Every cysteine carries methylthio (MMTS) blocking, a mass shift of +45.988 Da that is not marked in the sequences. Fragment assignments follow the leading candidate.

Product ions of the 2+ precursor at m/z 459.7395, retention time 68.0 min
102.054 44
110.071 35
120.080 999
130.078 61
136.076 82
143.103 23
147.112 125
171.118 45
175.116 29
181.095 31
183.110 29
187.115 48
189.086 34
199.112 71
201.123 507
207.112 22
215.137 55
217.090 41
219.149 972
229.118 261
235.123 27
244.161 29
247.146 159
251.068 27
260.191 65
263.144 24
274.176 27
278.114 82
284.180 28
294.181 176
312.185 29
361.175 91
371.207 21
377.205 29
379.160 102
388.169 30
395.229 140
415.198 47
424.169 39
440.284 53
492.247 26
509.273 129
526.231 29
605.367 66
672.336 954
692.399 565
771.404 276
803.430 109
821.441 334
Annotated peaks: y1 +K = 147.112, y2 +F = 294.181, y3 +T = 395.229, y4 +N = 509.273, y5 +Y = 672.336, y6 +V = 771.404, b2 +FV = 247.146, y4-NH3 = 492.247, y6-H2O²⁺ = 377.205, a2 = 219.149, int YN = 278.114, int YNT = 379.160, int YNTF = 526.231, immonium F = 120.080, immonium Y = 136.076
Peptide call: FVYNTFK, 0.99
Modified residues: none
Molecular formula: C46H63N9O11
Mass error: -0.3 ppm
Backbone bonds with an ion: 6 of 6

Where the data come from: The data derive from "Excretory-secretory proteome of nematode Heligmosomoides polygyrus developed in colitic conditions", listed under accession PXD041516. Sample from Heligmosomoides polygyrus bakeri. Experimental condition: material: excretory-secretory products; time: L4 stage (6 days post infection). Protein cleavage by trypsin. Measurements were performed with LTQ Orbitrap Elite as the instrument.